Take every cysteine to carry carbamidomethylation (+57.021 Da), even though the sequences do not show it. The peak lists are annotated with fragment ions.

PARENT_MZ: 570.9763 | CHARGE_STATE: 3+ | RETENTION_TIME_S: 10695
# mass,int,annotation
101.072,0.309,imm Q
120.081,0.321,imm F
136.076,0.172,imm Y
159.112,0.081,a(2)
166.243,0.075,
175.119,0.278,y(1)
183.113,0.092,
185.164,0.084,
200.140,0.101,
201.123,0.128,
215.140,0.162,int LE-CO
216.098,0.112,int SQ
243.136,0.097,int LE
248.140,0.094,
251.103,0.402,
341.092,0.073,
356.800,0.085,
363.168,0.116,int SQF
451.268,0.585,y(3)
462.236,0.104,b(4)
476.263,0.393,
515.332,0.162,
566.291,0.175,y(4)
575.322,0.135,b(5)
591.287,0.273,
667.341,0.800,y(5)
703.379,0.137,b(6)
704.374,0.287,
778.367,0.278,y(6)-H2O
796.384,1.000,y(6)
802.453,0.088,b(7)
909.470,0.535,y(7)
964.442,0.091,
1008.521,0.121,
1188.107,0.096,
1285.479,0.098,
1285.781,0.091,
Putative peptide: VSQFLQVLETDLYR (99%)
Elemental formula: C78H123N19O24
Calculated monoisotopic mass: 1709.8988 Da
Mass error: +4.8 ppm
Intensity explained: 67%
Bond coverage: 9 of 13
Protein match: Conserved oligomeric Golgi complex subunit 8 (COG8, Q96MW5)
Position in protein: 323-336
Taxon: Homo sapiens

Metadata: Source organism: Homo sapiens. Recorded for this sample: material: prostate tissue, FFPE radical prostatectomy; extract: whole cell protein extract, FASP digest; method: super-SILAC spike-in, SAX fractionation, Q Exactive. Proteins were cut into peptides with trypsin. The experiment used HCD for fragmentation.